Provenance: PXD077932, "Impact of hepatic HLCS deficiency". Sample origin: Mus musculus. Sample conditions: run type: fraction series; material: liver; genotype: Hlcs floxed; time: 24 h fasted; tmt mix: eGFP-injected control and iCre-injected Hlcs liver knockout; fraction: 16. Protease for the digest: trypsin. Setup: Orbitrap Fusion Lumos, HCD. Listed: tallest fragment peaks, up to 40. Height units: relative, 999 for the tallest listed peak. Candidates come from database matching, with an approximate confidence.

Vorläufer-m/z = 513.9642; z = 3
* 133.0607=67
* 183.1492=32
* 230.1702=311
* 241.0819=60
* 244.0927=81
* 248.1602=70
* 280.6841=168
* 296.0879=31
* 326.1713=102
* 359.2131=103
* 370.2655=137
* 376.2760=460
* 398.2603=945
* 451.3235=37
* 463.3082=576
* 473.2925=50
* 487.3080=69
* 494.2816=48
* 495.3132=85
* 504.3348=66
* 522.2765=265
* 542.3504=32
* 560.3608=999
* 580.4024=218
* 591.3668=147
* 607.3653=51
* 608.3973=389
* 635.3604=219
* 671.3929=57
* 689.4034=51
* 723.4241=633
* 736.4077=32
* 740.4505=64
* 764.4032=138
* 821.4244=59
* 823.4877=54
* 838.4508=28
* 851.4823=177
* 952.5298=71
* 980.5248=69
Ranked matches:
#1 [TMT6plex]-PAPIDQEPSK[TMT6plex]: 99%
Chemical formula: C63[13C]8H116N14[15N]2O21 | Theoretical neutral mass: 1538.8710 Da | Error: -0.2 ppm | Matched intensity: 77% | Backbone bonds with an ion: 8 of 9 | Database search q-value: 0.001 | Protein's organism: Mus musculus | Observed mass: 1538.871 Da
Peaks accounted for: y1 (376.28), y2 (463.31), y3 (560.36), y3(2+) (280.68), y4 (689.40), b2 (398.26), b3 (495.31), b4 (608.40), b5 (723.42), b6 (851.48), b7 (980.52), y3-18 (542.35), y4-18 (671.39), a2 (370.27), a4 (580.40), a6 (823.49), a7 (952.53), int DQ (244.09), int PID (326.17), whole tag (230.17)